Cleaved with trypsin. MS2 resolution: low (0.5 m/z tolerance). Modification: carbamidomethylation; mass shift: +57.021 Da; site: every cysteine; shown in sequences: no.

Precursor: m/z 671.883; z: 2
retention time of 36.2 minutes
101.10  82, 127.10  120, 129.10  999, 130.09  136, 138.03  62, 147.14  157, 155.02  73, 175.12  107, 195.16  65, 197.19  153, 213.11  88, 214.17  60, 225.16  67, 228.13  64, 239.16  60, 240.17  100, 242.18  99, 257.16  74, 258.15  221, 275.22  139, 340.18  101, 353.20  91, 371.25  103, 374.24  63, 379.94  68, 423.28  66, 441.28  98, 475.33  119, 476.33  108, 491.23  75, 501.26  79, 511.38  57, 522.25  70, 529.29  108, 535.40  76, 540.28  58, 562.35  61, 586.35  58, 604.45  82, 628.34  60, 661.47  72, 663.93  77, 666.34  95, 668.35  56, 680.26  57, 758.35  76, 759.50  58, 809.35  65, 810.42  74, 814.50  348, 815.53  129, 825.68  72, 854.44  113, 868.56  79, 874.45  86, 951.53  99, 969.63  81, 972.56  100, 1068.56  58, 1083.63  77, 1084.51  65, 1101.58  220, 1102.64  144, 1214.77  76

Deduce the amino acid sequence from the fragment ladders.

The precursor m/z of 671.883 at charge 2+ translates to a neutral mass of 1341.751 Da.

Stepping through the y ions from the C-terminus, beginning from water plus a proton (19.018):
y1 147.14: +128.12 = K/Q
y2 275.22: +128.08 = K/Q
y3 374.24: +99.02 = V
y4 475.33: +101.09 = T
y5 604.45: +129.12 = E
y7 814.50: +210.05 = possibly L/I + P
y9 972.56: +158.06 = possibly A + S, or G + T
y10 1101.58: +129.02 = E
y11 1214.77: +113.19 = L/I
Final y -> MH+: 127.99 = K/Q

b ions, from the N-terminus, starting at a proton (1.007):
b2 242.18: +241.17 = possibly K/Q + L/I
b3 371.25: +129.07 = E
b5 529.29: +158.04 = possibly A + S, or G + T
b(n) 868.56: +339.27 = residues not identified by this step
b(n) 969.63: +101.07 = T
b(n) 1068.56: +98.93 = V
Remainder from the last b ion to MH+ minus water: 256.19 = perhaps K/Q + K/Q

Reading, N- to C-terminus: (K/Q)LE<gap 158.04><gap 210.05>ETV(K/Q)(K/Q) (unresolved stretches are given as masses). Mass does not tell L from I, so L stands for either.

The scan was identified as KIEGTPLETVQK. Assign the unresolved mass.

158.04 Da is GT, whose residues add up to 158.069.
210.05 Da is PL, whose residues add up to 210.137.
The peptide's calculated mass is 1341.750 Da.

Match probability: 99%
Identified fragments: 129.10 = y1-H2O, 814.50 = y7, 258.15 = y2-NH3, 1101.58 = y10, 147.14 = y1, 1102.64 = y10 13C, 275.22 = y2, 815.53 = y7 13C, 475.33 = y4, 529.29 = b5, 371.25 = b3, 972.56 = y9, 242.18 = b2, 951.53 = b9-H2O, 353.20 = b3-H2O, 101.10 = a1, 604.45 = y5, 969.63 = b9, 501.26 = a5, 868.56 = b8, 1083.63 = y10-H2O, 1214.77 = y11, 257.16 = y2-H2O, 225.16 = b2-NH3, 374.24 = y3, 586.35 = y5-H2O, 1068.56 = b10, 511.38 = b5-H2O